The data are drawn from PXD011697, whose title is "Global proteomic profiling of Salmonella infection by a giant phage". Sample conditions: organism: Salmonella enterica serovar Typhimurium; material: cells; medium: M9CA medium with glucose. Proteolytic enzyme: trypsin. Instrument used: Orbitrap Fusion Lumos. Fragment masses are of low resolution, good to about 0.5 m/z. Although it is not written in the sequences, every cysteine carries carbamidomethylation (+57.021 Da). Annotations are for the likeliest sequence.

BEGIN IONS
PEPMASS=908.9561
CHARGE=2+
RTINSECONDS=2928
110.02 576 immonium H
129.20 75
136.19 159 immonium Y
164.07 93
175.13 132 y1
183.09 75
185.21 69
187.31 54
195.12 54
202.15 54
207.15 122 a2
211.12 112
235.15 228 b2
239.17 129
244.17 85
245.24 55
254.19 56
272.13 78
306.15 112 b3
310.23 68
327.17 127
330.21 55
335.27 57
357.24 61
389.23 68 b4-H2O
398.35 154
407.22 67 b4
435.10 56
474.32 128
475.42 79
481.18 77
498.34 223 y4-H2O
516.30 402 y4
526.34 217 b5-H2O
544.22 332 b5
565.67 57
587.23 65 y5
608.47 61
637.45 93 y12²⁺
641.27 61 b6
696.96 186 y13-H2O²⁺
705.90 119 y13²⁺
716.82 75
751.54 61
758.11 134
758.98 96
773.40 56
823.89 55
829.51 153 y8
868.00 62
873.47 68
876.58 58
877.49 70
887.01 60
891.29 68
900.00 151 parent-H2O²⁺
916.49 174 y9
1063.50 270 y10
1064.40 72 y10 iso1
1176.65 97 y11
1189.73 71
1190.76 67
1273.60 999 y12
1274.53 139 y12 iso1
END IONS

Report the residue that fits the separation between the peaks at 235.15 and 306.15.
The spacing of 71.00 matches alanine (A), whose residue mass is 71.04.

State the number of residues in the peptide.
17 residues long.

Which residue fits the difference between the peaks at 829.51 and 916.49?
The two peaks differ by 86.98; this matches serine (S), residue mass 87.03.

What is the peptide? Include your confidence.
AYATHPIFSGNAANNLR
Confidence: 0.99

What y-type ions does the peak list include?
y1, y4, y5, y8, y9, y10, y11, y12 and y13.